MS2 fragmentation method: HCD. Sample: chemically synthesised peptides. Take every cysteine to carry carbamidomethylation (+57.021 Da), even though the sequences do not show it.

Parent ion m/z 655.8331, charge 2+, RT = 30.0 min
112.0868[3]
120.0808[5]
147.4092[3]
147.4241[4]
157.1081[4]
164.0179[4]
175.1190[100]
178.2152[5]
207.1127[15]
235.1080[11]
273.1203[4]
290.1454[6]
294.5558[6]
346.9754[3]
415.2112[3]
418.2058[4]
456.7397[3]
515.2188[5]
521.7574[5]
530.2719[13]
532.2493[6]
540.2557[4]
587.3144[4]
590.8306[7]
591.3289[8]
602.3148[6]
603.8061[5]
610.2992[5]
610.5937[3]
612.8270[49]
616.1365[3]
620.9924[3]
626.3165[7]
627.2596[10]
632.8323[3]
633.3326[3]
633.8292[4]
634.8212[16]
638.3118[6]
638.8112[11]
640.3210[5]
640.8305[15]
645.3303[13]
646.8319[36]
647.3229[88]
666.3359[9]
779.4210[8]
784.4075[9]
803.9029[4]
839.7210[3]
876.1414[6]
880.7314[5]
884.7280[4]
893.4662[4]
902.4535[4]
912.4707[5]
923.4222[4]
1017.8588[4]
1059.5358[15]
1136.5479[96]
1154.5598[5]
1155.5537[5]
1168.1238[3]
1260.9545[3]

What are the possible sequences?
SFFQRLNQDR
How sure: high

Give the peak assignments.
- 175.1190: y_1
- 1136.5479: b_9
- 647.3229: p-NH3(2+)
- 646.8319: p-H2O(2+)
- 207.1127: a_2
- 1059.5358: y_8-NH3
- 530.2719: y_8-NH3(2+)
- 645.3303: y_5
- 235.1080: b_2
- 666.3359: b_5
- 784.4075: y_6-NH3
- 779.4210: b_6
- 290.1454: y_2
- 532.2493: y_4
- 912.4707: y_7-NH3
- 515.2188: y_4-NH3
- 603.8061: y_9-NH3(2+)
- 120.0808: imm(F)
- 418.2058: y_3
- 893.4662: b_7
- 273.1203: y_2-NH3
- 157.1081: y_1-H2O
- 456.7397: y_7-NH3(2+)
- 112.0868: imm(R-NH3)

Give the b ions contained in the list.
b2, b5, b6, b7 and b9.